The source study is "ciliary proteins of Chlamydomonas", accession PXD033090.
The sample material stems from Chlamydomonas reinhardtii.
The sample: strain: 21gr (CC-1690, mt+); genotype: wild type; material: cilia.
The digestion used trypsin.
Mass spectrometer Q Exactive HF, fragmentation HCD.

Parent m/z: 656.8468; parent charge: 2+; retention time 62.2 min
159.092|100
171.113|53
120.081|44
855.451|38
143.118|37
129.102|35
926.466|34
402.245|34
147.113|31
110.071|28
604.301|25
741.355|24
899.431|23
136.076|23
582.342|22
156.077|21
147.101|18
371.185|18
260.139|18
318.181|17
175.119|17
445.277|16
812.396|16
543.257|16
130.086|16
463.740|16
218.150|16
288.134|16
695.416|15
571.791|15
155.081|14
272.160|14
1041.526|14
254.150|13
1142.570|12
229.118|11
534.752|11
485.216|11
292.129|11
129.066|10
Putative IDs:
1) VATWC(cam)LHNLAK, very high, 99%
Modifications: carbamidomethylation on C5 | Molecular formula: C59H93N17O15S | Precursor mass error: +2.5 ppm | Intensity explained: 55% | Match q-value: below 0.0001 | Neutral mass: 1311.679 Da | Order not fixed by the main ion series: V1-A2, N8-L9
Peak annotations:
159.092|100 = immonium W
171.113|53 = b2+
120.081|44 = unassigned
855.451|38 = y7+
143.118|37 = a2+
129.102|35 = y1-H2O+
926.466|34 = unassigned
402.245|34 = unassigned
147.113|31 = y1+
110.071|28 = immonium H
604.301|25 = unassigned
741.355|24 = unassigned
899.431|23 = unassigned
136.076|23 = unassigned
582.342|22 = y5+
156.077|21 = unassigned
147.101|18 = unassigned
371.185|18 = unassigned
260.139|18 = int TW-CO
318.181|17 = unassigned
175.119|17 = unassigned
445.277|16 = y4+
812.396|16 = unassigned
543.257|16 = unassigned
130.086|16 = y1-NH3+
463.740|16 = unassigned
218.150|16 = y2+
288.134|16 = int TW
695.416|15 = y6+
571.791|15 = y9++
155.081|14 = unassigned
272.160|14 = b3+
1041.526|14 = y8+
254.150|13 = b3-H2O+
1142.570|12 = y9+
229.118|11 = unassigned
534.752|11 = unassigned
485.216|11 = unassigned
292.129|11 = unassigned
129.066|10 = unassigned